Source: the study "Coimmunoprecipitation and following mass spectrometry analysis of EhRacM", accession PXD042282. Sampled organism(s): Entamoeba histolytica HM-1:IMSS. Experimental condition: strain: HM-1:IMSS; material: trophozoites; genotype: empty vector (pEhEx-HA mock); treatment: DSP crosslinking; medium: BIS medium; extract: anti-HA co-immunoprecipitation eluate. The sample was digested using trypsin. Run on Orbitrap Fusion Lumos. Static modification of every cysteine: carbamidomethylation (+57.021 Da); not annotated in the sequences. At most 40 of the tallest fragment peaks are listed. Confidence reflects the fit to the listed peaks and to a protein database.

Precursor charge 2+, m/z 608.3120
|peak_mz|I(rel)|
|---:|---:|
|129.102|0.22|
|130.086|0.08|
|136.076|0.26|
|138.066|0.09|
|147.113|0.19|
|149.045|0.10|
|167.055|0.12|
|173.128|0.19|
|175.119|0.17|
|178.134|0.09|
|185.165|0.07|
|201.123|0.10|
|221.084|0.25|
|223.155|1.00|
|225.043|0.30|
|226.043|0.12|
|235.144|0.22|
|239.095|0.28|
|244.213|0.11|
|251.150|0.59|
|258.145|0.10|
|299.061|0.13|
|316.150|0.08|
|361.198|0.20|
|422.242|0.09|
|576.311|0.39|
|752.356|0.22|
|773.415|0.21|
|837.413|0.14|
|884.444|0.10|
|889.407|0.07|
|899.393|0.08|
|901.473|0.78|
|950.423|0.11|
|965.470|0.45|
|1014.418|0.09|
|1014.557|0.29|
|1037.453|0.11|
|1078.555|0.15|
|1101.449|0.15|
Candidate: HIQSLM[+15.9949]ESVR
Posterior probability: 90%
Precursor error: +1.4 ppm
Cleavages seen: 4 of 9
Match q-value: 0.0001
From protein: Vacuolar ATP synthase subunit E, putative (EHI_182550, C4LV36)
Measured neutral mass: 1214.609 Da
Order not fixed by the main ion series: S4-V9
Marked peaks: {"y_1": 175.119, "a_2": 223.155, "b_2": 251.150, "b_3-H2O": 361.198, "precursor-CH4SO++": 576.311, "y_7-CH4SO": 773.415, "y_7": 837.413, "y_8-CH4SO": 901.473, "y_8": 965.470, "y_9-CH4SO": 1014.557, "y_9": 1078.555}
Further peaks fit a co-eluting peptide: LSDM[+15.9949]SNEFQK/2 at m/z 607.77, with y_1 147.113, b_2 201.123, b_3 316.150, y_3 422.242, y_6 752.356, y_7 899.393, y_8 1014.418, y_9 1101.449